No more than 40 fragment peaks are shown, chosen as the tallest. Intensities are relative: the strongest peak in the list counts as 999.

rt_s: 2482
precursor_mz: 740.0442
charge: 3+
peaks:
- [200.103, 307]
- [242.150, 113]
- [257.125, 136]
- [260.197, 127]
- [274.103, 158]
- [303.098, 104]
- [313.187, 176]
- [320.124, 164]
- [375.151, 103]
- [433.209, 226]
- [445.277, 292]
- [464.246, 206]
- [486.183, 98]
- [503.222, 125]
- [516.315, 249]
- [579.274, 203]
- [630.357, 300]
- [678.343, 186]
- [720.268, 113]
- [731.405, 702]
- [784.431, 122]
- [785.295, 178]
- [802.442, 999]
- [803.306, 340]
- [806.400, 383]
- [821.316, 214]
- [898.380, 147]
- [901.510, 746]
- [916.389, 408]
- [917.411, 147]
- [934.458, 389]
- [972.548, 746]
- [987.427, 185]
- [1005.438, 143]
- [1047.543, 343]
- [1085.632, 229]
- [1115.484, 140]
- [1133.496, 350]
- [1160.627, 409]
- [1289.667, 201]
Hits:
#1 SGETEDTTIAQIAVATNAGQIK, very high
PTMs: none | Precursor mass error: -0.8 ppm | Backbone bonds with an ion: 14 of 21 | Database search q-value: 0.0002 | Protein match: Enolase 2 (eno2, Q8KG25) | Protein's organism: Chlorobaculum tepidum | Measured neutral mass: 2217.111 Da
What each peak is: [(260.20, "y2"), (445.28, "y4"), (516.32, "y5"), (630.36, "y6"), (731.41, "y7"), (802.44, "y8"), (901.51, "y9"), (972.55, "y10"), (1085.63, "y11"), (274.10, "b3"), (375.15, "b4"), (720.27, "b7"), (821.32, "b8"), (1005.44, "b10"), (1133.50, "b11"), (784.43, "y8-H2O"), (486.18, "b5-H2O"), (803.31, "b8-H2O"), (916.39, "b9-H2O"), (987.43, "b10-H2O"), (1115.48, "b11-H2O"), (200.10, "int(AQ)"), (242.15, "int(QI)"), (257.13, "int(AGQ)"), (313.19, "int(IAQ)")]

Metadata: Species: Chlorobaculum tepidum TLS. Sample conditions: material: extracellular sulfur globules; time: 20 hours post incubation. Digestion of the proteins employed trypsin. Spectra were acquired by HCD fragmentation.